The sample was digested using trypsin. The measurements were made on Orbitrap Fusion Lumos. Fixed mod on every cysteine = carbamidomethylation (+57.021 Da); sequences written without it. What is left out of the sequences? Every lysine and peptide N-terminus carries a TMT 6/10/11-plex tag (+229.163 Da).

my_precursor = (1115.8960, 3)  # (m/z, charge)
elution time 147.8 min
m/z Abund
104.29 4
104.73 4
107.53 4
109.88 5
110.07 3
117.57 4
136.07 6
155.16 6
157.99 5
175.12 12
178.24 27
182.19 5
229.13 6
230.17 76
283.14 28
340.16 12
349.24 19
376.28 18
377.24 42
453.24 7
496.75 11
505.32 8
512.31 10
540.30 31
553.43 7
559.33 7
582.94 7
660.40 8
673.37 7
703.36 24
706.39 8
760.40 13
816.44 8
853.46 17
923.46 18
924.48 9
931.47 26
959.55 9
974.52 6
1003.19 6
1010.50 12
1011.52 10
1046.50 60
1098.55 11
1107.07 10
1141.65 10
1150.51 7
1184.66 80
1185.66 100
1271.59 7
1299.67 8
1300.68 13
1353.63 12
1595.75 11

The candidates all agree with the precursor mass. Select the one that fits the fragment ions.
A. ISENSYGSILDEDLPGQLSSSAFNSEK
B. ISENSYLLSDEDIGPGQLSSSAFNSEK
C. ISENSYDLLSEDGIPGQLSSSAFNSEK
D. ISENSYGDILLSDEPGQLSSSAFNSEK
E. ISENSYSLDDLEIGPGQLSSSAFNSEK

Candidate E. Matched ions (b and y): 11 for A, 12 for B, 12 for C, 11 for D and 14 for E.

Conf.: almost certain
Peak assignments: 230.17 whole tag, 283.14 int PGQ, 931.47 y16-H2O²⁺, 376.28 y1, 923.46 b6, 853.46 y5, 760.40 b5, 1353.63 b10, 340.16 int GPGQ, 1010.50 b7, 1098.55 y8, 1595.75 b12, 1011.52 y7, 924.48 y6, 505.32 y2, 706.39 y4, 673.37 b4, 559.33 b3, 136.07 immonium Y